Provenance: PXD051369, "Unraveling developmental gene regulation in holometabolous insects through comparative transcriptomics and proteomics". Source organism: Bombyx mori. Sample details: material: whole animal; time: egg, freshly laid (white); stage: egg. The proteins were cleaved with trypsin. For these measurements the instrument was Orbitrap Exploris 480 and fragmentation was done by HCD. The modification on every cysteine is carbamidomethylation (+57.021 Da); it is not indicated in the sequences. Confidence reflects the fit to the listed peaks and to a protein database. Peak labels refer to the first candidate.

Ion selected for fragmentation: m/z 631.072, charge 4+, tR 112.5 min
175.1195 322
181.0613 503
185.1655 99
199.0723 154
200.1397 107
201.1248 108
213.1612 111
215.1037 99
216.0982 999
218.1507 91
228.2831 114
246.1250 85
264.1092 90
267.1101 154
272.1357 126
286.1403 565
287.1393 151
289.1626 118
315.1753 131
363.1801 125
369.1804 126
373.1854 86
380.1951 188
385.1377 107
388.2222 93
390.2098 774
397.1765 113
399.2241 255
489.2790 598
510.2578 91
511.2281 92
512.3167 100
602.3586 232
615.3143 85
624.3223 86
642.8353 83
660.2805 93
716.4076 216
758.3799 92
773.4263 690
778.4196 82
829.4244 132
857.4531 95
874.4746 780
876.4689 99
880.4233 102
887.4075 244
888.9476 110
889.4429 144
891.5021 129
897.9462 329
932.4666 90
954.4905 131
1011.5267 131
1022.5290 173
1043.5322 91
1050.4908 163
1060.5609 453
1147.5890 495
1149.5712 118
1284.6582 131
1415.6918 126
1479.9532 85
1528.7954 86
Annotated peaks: 175.1195 = y1 +R, 289.1626 = y2 +N, 390.2098 = y3 +T, 489.2790 = y4 +V, 602.3586 = y5 +L, 716.4076 = y6 +N, 773.4263 = y7 +G, 874.4746 = y8 +T, 1060.5609 = y9 +W, 1147.5890 = y10 +S, 1284.6582 = y11 +H, 642.8353 = y11++, 1415.6918 = y12 +M, 1528.7954 = y13 +I, 510.2578 = y13+++, 829.4244 = y14++ +E, 897.9462 = y15++ +H, 954.4905 = y16++ +I, 216.0982 = b2 +SQ, 287.1393 = b3 +A, 272.1357 = y2-NH3, 373.1854 = y3-NH3, 857.4531 = y8-NH3, 1043.5322 = y9-NH3, 888.9476 = y15-H2O++, 889.4429 = y15-NH3++, 199.0723 = b2-NH3, 385.1377 = b4-NH3, 185.1655 = internal VL-CO, 201.1248 = internal VT, 213.1612 = internal VL, 215.1037 = internal DV, 267.1101 = internal HE, 286.1403 = internal ADV, 380.1951 = internal IHE, 399.2241 = internal ADVL
Plausible peptides:
1. SQADVLIHEIMHSWTGNLVTNR 99%
Modifications: none | Chemical formula: C109H173N33O34S | Calculated mass: 2520.2543 Da | Precursor neutral mass: 2520.259 Da | Stretches of unproven order: S1-Q2, D4-L6